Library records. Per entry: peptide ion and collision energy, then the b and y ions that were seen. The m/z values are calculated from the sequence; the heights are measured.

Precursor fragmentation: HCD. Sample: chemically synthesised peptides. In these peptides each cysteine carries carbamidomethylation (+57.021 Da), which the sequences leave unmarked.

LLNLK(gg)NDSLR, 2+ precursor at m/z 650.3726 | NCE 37
moz 175.12; intensity 350; label y1 / moz 227.18; intensity 340; label b2 /
moz 288.20; intensity 70; label y2 / moz 341.22; intensity 300; label b3 /
moz 375.24; intensity 440; label y3 / moz 423.73; intensity 50; label y6++ /
moz 454.30; intensity 30; label b4 / moz 480.27; intensity 180; label y7++ /
moz 490.26; intensity 170; label y4 / moz 604.30; intensity 879; label y5 /
moz 846.44; intensity 869; label y6 / moz 959.53; intensity 609; label y7 /
moz 1073.57; intensity 999; label y8 / moz 1186.65; intensity 110; label y9

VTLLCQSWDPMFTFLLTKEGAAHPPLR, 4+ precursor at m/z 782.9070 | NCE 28
moz 175.12; intensity 139; label y1 / moz 201.12; intensity 278; label b2 /
moz 241.66; intensity 83; label y4++ / moz 314.21; intensity 250; label b3 /
moz 385.26; intensity 28; label y3 / moz 409.74; intensity 55; label y8++ /
moz 427.29; intensity 250; label b4 / moz 482.31; intensity 666; label y4 /
moz 517.30; intensity 28; label y14+++ / moz 538.30; intensity 28; label y10++ /
moz 550.98; intensity 55; label y15+++ / moz 587.32; intensity 111; label b5 /
moz 588.83; intensity 166; label y11++ / moz 600.01; intensity 55; label y16+++ /
moz 619.37; intensity 111; label y5 / moz 645.37; intensity 250; label y12++ /
moz 676.04; intensity 666; label y18+++ / moz 690.40; intensity 28; label y6 /
moz 701.91; intensity 166; label y13++ / moz 714.38; intensity 250; label y19+++ /
moz 715.38; intensity 222; label b6 / moz 775.45; intensity 222; label y14++ /
moz 776.41; intensity 83; label y20+++ / moz 802.41; intensity 111; label b7 /
moz 805.42; intensity 166; label y21+++ / moz 818.46; intensity 83; label y8 /
moz 825.97; intensity 305; label y15++ / moz 848.10; intensity 166; label y22+++ /
moz 899.50; intensity 305; label y16++ / moz 901.45; intensity 416; label y23+++ /
moz 939.14; intensity 55; label y24+++ / moz 947.51; intensity 139; label y9 /
moz 965.02; intensity 111; label y17++ / moz 1013.55; intensity 999; label y18++ /
moz 1071.06; intensity 527; label y19++ / moz 1103.52; intensity 111; label b9 /
moz 1164.10; intensity 194; label y20++ / moz 1176.65; intensity 55; label y11 /
moz 1207.62; intensity 333; label y21++ / moz 1271.65; intensity 83; label y22++

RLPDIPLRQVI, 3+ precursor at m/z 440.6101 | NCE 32
moz 132.10; intensity 60; label y1 / moz 270.19; intensity 60; label b2 /
moz 363.24; intensity 120; label y6++ / moz 367.25; intensity 40; label b3 /
moz 481.30; intensity 120; label b8++ / moz 482.27; intensity 999; label b4 /
moz 515.33; intensity 70; label y4 / moz 545.33; intensity 140; label b9++ /
moz 594.86; intensity 50; label b10++ / moz 595.36; intensity 180; label b5 /
moz 628.41; intensity 120; label y5 / moz 725.47; intensity 420; label y6

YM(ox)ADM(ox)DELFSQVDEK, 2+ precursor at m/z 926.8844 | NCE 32
moz 147.11; intensity 200; label y1 / moz 276.16; intensity 420; label y2 /
moz 311.11; intensity 869; label b2 / moz 382.14; intensity 250; label b3 /
moz 391.18; intensity 729; label y3 / moz 490.25; intensity 440; label y4 /
moz 497.17; intensity 210; label b4 / moz 605.29; intensity 20; label y10++ /
moz 618.31; intensity 250; label y5 / moz 644.21; intensity 60; label b5 /
moz 705.34; intensity 999; label y6 / moz 759.23; intensity 80; label b6 /
moz 845.35; intensity 40; label y14++ / moz 852.41; intensity 799; label y7 /
moz 888.28; intensity 70; label b7 / moz 965.49; intensity 450; label y8 /
moz 1001.36; intensity 90; label b8 / moz 1094.54; intensity 280; label y9 /
moz 1148.43; intensity 30; label b9 / moz 1209.56; intensity 300; label y10 /
moz 1235.46; intensity 20; label b10 / moz 1356.60; intensity 150; label y11 /
moz 1471.63; intensity 160; label y12 / moz 1542.66; intensity 410; label y13

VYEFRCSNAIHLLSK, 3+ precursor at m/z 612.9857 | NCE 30
moz 147.11; intensity 100; label y1 / moz 234.14; intensity 87; label y2 /
moz 263.14; intensity 225; label b2 / moz 299.19; intensity 75; label y5++ /
moz 347.23; intensity 100; label y3 / moz 392.18; intensity 25; label b3 /
moz 460.31; intensity 125; label y4 / moz 528.73; intensity 25; label b8++ /
moz 564.25; intensity 25; label b9++ / moz 597.37; intensity 237; label y5 /
moz 689.32; intensity 100; label b11++ / moz 710.46; intensity 62; label y6 /
moz 723.39; intensity 337; label y12++ / moz 745.86; intensity 87; label b12++ /
moz 787.91; intensity 999; label y13++ / moz 845.92; intensity 25; label b14++ /
moz 869.44; intensity 861; label y14++ / moz 1056.46; intensity 25; label b8 /
moz 1127.49; intensity 100; label b9 / moz 1240.58; intensity 62; label b10

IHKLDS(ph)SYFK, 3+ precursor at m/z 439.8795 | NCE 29
moz 147.11; intensity 999; label y1 / moz 251.15; intensity 390; label b2 /
moz 294.18; intensity 370; label y2 / moz 304.18; intensity 160; label b5++ /
moz 379.25; intensity 150; label b3 / moz 457.24; intensity 240; label y3 /
moz 534.24; intensity 80; label y8++ / moz 602.77; intensity 310; label y9++ /
moz 607.36; intensity 100; label b5 / moz 826.30; intensity 90; label y6 /
moz 939.39; intensity 90; label y7

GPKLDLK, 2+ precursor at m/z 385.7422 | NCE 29
moz 147.11; intensity 899; label y1 / moz 155.08; intensity 340; label b2 /
moz 260.20; intensity 999; label y2 / moz 283.18; intensity 150; label b3 /
moz 357.23; intensity 210; label y6++ / moz 375.22; intensity 60; label y3 /
moz 396.26; intensity 230; label b4 / moz 488.31; intensity 270; label y4 /
moz 511.29; intensity 919; label b5 / moz 616.40; intensity 250; label y5 /
moz 624.37; intensity 150; label b6

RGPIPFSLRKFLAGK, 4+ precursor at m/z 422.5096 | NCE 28
moz 147.11; intensity 50; label y1 / moz 156.09; intensity 20; label b3++ /
moz 204.13; intensity 110; label y2 / moz 214.13; intensity 749; label b2 /
moz 261.16; intensity 40; label b5++ / moz 275.17; intensity 90; label y3 /
moz 311.18; intensity 210; label b3 / moz 388.26; intensity 30; label y4 /
moz 421.92; intensity 829; label y11+++ / moz 424.27; intensity 859; label b4 /
moz 466.81; intensity 40; label y8++ / moz 495.30; intensity 20; label b13+++ /
moz 510.32; intensity 450; label y9++ / moz 535.32; intensity 20; label y5 /
moz 576.85; intensity 20; label b10++ / moz 583.86; intensity 569; label y10++ /
moz 632.38; intensity 999; label y11++ / moz 1019.64; intensity 20; label y9

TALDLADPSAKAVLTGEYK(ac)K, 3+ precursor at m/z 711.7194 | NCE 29
moz 147.11; intensity 60; label y1 / moz 173.09; intensity 599; label b2 /
moz 286.18; intensity 100; label b3 / moz 317.22; intensity 110; label y2 /
moz 401.20; intensity 200; label b4 / moz 480.28; intensity 110; label y3 /
moz 514.29; intensity 50; label b5 / moz 542.29; intensity 10; label b11++ /
moz 577.81; intensity 30; label b12++ / moz 585.32; intensity 30; label b6 /
moz 589.84; intensity 20; label y10++ / moz 609.32; intensity 20; label y4 /
moz 625.36; intensity 20; label y11++ / moz 666.35; intensity 200; label y5 /
moz 668.88; intensity 30; label y12++ / moz 700.35; intensity 40; label b7 /
moz 717.40; intensity 999; label y13++ / moz 767.39; intensity 250; label y6 /
moz 774.92; intensity 180; label y14++ / moz 810.44; intensity 310; label y15++ /
moz 866.98; intensity 300; label y16++ / moz 880.48; intensity 250; label y7 /
moz 924.49; intensity 539; label y17++ / moz 979.55; intensity 100; label y8 /
moz 981.03; intensity 390; label y18++ / moz 1016.55; intensity 30; label y19++ /
moz 1050.58; intensity 140; label y9 / moz 1154.61; intensity 40; label b12 /
moz 1178.68; intensity 50; label y10 / moz 1249.72; intensity 20; label y11 /
moz 1253.67; intensity 30; label b13 / moz 1336.75; intensity 20; label y12 /
moz 1433.80; intensity 60; label y13 / moz 1548.83; intensity 20; label y14

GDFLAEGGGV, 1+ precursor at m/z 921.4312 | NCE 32
moz 118.09; intensity 30; label y1 / moz 175.11; intensity 120; label y2 /
moz 232.13; intensity 90; label y3 / moz 289.15; intensity 170; label y4 /
moz 320.12; intensity 999; label b3 / moz 418.19; intensity 160; label y5 /
moz 433.21; intensity 240; label b4 / moz 489.23; intensity 180; label y6 /
moz 504.25; intensity 220; label b5 / moz 602.31; intensity 40; label y7 /
moz 633.29; intensity 70; label b6 / moz 690.31; intensity 30; label b7 /
moz 747.33; intensity 30; label b8

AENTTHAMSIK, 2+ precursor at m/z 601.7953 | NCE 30
moz 147.11; intensity 609; label y1 / moz 201.09; intensity 669; label b2 /
moz 260.20; intensity 150; label y2 / moz 315.13; intensity 200; label b3 /
moz 343.69; intensity 50; label y6++ / moz 347.23; intensity 320; label y3 /
moz 394.21; intensity 110; label y7++ / moz 416.18; intensity 120; label b4 /
moz 444.73; intensity 150; label y8++ / moz 472.20; intensity 40; label b9++ /
moz 478.27; intensity 270; label y4 / moz 501.76; intensity 999; label y9++ /
moz 517.23; intensity 40; label b5 / moz 549.31; intensity 460; label y5 /
moz 566.28; intensity 370; label y10++ / moz 654.28; intensity 150; label b6 /
moz 686.37; intensity 759; label y6 / moz 725.32; intensity 320; label b7 /
moz 787.41; intensity 729; label y7 / moz 856.36; intensity 300; label b8 /
moz 888.46; intensity 509; label y8 / moz 943.39; intensity 340; label b9 /
moz 1002.50; intensity 809; label y9 / moz 1056.48; intensity 110; label b10 /
moz 1131.55; intensity 20; label y10

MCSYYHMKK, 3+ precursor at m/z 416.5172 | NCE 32
moz 147.11; intensity 999; label y1 / moz 275.21; intensity 609; label y2 /
moz 292.08; intensity 260; label b2 / moz 353.69; intensity 230; label y5++ /
moz 379.11; intensity 80; label b3 / moz 406.25; intensity 809; label y3 /
moz 435.22; intensity 250; label y6++ / moz 478.74; intensity 420; label y7++ /
moz 543.31; intensity 869; label y4 / moz 551.22; intensity 400; label b8++ /
moz 558.75; intensity 480; label y8++ / moz 706.37; intensity 839; label y5 /
moz 842.30; intensity 150; label b6 / moz 869.43; intensity 440; label y6 /
moz 956.47; intensity 290; label y7

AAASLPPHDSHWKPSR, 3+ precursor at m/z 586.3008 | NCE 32
moz 143.08; intensity 130; label b2 / moz 175.12; intensity 30; label y1 /
moz 214.12; intensity 40; label b3 / moz 301.15; intensity 50; label b4 /
moz 359.20; intensity 80; label y3 / moz 414.23; intensity 10; label b5 /
moz 449.24; intensity 30; label y7++ / moz 487.30; intensity 40; label y4 /
moz 506.75; intensity 10; label y8++ / moz 575.28; intensity 180; label y9++ /
moz 623.81; intensity 240; label y10++ / moz 672.33; intensity 999; label y11++ /
moz 728.88; intensity 40; label y12++ / moz 772.39; intensity 40; label y13++ /
moz 807.91; intensity 70; label y14++ / moz 810.44; intensity 20; label y6 /
moz 897.47; intensity 50; label y7 / moz 1012.50; intensity 40; label y8 /
moz 1149.55; intensity 30; label y9 / moz 1246.61; intensity 40; label y10 /
moz 1343.66; intensity 10; label y11